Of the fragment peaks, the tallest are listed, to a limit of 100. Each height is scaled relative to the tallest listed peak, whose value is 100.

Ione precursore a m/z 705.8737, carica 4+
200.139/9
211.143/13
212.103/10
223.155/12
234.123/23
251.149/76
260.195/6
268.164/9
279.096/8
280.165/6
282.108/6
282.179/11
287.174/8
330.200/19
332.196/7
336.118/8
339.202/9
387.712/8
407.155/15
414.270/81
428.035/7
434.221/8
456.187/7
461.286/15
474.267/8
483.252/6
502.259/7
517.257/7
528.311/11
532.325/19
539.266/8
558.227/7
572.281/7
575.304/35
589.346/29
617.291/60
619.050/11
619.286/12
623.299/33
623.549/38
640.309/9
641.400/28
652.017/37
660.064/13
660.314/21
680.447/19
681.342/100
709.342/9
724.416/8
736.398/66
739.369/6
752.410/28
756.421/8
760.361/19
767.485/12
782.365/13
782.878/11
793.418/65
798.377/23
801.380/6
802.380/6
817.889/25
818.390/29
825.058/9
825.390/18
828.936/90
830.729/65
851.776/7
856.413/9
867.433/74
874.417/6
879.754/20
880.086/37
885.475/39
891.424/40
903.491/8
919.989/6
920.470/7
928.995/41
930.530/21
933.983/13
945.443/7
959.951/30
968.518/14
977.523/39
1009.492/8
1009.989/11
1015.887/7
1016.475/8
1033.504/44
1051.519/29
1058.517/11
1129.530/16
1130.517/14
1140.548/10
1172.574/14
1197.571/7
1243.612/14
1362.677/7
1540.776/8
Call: LHPIAGYDPSLANPLRSDFDLNPGLK (confidence 99%)
Explained intensity: 51%
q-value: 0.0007
Order taken from the database: L1-H2, P3-I4, P14-D18, P23-G24, L25-K26
Annotated peaks: 828.936 -> y15++, 414.270 -> y4+, 251.149 -> b2+, 867.433 -> b8+, 736.398 -> y13++, 793.418 -> y14++, 617.291 -> internal-PIAGYD, 1033.504 -> b10-H2O+, 928.995 -> y17++, 977.523 -> y18++, 885.475 -> y16++, 652.017 -> y18+++, 1051.519 -> b10+, 589.346 -> b6+, 641.400 -> y6+, 752.410 -> b7+, 532.325 -> b5+, 407.155 -> internal-AGYD, 461.286 -> b4+, 968.518 -> y18-H2O++, 211.143 -> internal-PI, 223.155 -> a2+, 282.179 -> internal-PIA, 528.311 -> y5+, 212.103 -> internal-NP, 268.164 -> internal-PGL, 339.202 -> internal-PIAG, 434.221 -> b8++, 336.118 -> internal-GYD, 756.421 -> y7+, 279.096 -> internal-YD, 903.491 -> y8+, 724.416 -> a7+, 517.257 -> b10-H2O++, 260.195 -> y2+, 483.252 -> internal-PSLAN, 919.989 -> y17-H2O++

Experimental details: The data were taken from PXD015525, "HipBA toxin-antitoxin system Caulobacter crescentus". The sample was obtained from Caulobacter vibrioides NA1000. Sample conditions: strain: NA1000; material: cells; genotype: wild type; time: exponential phase; medium: PYE; extract: SCX fraction, IMAC phosphopeptide enrichment. Protein cleavage by trypsin. Spectra were acquired by HCD fragmentation; the instrument was Q Exactive.